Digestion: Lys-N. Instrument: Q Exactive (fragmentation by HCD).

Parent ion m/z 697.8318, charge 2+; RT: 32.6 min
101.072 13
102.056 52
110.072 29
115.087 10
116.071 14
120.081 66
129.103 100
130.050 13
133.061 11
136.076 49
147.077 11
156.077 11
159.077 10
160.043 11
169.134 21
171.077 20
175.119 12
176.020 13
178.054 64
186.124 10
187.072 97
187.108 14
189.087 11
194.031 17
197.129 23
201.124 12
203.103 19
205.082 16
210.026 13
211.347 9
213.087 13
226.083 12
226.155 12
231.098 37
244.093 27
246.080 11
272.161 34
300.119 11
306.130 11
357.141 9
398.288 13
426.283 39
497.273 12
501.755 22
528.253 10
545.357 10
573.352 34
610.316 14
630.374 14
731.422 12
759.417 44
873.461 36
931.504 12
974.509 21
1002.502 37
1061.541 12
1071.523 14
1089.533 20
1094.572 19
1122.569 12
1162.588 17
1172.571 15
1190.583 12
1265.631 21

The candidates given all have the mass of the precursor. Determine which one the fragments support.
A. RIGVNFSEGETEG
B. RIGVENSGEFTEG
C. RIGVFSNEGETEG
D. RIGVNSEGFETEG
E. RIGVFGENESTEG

Result: E, RIGVFGENESTEG. Tally of matched b and y ions: 5 for A, 5 for B, 6 for C, 5 for D and 11 for E.

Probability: 0.99
Peak assignments: [(102.056, "E immonium"), (120.081, "F immonium"), (187.072, "y2-H2O"), (205.082, "y2"), (306.130, "y3"), (398.288, "a4"), (426.283, "b4"), (501.755, "b9^2"), (545.357, "a5"), (573.352, "b5"), (630.374, "b6"), (731.422, "a7"), (759.417, "b7"), (873.461, "b8"), (974.509, "a9"), (1002.502, "b9"), (1061.541, "a10"), (1071.523, "b10-H2O"), (1089.533, "b10"), (1162.588, "a11"), (1172.571, "b11-H2O"), (1190.583, "b11")]